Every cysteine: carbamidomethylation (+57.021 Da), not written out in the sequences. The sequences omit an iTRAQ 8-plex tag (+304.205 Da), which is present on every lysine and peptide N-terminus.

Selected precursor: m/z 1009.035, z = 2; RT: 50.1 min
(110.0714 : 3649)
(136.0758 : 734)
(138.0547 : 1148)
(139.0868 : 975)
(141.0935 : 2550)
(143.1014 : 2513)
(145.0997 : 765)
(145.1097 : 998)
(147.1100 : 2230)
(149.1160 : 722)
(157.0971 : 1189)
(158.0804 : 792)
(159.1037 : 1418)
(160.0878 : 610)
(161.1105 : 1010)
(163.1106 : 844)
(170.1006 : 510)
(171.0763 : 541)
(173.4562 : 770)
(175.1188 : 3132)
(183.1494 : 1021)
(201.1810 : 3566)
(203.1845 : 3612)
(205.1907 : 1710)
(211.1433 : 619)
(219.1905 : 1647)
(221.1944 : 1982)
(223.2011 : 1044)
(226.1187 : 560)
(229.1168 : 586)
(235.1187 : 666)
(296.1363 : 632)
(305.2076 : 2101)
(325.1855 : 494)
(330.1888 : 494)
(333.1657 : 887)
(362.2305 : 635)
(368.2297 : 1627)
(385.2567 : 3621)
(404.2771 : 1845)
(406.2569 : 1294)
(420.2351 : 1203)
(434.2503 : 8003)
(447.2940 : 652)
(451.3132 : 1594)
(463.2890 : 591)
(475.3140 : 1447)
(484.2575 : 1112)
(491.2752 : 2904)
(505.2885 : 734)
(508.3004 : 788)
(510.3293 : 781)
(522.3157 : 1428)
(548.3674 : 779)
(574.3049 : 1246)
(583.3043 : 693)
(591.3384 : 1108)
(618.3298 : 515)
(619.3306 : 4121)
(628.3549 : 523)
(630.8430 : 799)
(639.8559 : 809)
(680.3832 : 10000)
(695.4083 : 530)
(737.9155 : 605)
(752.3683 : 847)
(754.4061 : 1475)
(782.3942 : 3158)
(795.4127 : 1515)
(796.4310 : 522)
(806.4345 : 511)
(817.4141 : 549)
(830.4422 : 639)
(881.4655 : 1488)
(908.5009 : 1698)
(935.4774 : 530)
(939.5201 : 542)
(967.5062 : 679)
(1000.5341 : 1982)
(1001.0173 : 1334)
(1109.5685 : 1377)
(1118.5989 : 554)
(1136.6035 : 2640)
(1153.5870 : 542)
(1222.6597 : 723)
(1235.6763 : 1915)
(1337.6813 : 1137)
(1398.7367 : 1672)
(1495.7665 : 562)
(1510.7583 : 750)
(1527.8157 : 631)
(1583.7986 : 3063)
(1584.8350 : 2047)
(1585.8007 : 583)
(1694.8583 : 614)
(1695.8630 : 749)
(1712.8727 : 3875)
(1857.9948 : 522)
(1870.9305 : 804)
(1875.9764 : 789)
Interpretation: EGQYVEVLDSAHPLR
Confidence: 0.99
Chemical formula: C82[13C]7H141N24[15N]O28 | Calculated monoisotopic mass: 2016.0583 Da | Matched intensity: 53% | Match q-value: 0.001
Peak assignments: [(680.3832, "y6"), (434.2503, "b1"), (619.3306, "b3"), (1712.8727, "b13-NH3"), (110.0714, "imm H"), (385.2567, "y3"), (782.3942, "b4"), (175.1188, "y1"), (1583.7986, "y14"), (491.2752, "b2"), (1136.6035, "y10"), (1000.5341, "p-NH3 2+"), (1235.6763, "y11"), (908.5009, "y8"), (1398.7367, "y12"), (368.2297, "y3-NH3"), (795.4127, "y7"), (881.4655, "b5"), (754.4061, "a4"), (522.3157, "y4"), (1109.5685, "b7"), (406.2569, "a1"), (1337.6813, "b9"), (591.3384, "a3"), (183.1494, "internal PL-CO"), (136.0758, "imm Y"), (505.2885, "y4-NH3"), (1222.6597, "b8"), (235.1187, "internal HP"), (296.1363, "internal SAH"), (211.1433, "internal PL"), (463.2890, "a2"), (229.1168, "internal VE"), (1495.7665, "b11"), (1118.5989, "y10-H2O"), (618.3298, "y11 2+")]

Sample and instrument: The origin of the sample is Sus scrofa domesticus. Weaned piglets were fed a control diet (1.31% lysine), a lysine-deficient diet (0.83%), or a lysine-deficient diet followed by rescue with the control level, to test whether satellite cells and the mTORC1 pathway mediate lysine-driven muscle growth. Longissimus dorsi muscle from day 28 was analysed by 8-plex iTRAQ proteomics, with the three diet groups multiplexed in each run. Recorded for this sample: run type: fraction series; strain: Duroc x Landrace x Large White crossbred; material: longissimus dorsi skeletal muscle; multiplexed diets: control (1.31% lysine), lysine deficiency (0.83% lysine), lysine rescue, pooled reference; fraction: 12. The proteins were cleaved with trypsin. Spectra were recorded on Orbitrap Fusion using HCD fragmentation.